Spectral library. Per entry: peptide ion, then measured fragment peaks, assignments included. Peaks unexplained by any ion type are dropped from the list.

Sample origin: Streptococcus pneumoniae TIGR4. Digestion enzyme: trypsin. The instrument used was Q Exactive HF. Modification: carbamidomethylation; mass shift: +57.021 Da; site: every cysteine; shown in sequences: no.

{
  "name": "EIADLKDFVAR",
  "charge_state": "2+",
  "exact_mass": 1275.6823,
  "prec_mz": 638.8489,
  "x": [102.055, 120.081, 175.118, 215.140, 296.160, 492.291, 607.322, 735.416, 848.501, 963.518, 1034.549],
  "relInt": [19, 17, 33, 100, 18, 34, 50, 36, 46, 24, 35],
  "label": ["a1", "imm(F)", "y1", "a2", "b3-18", "y4", "y5", "y6", "y7", "y8", "y9"]
}
Reliability: very high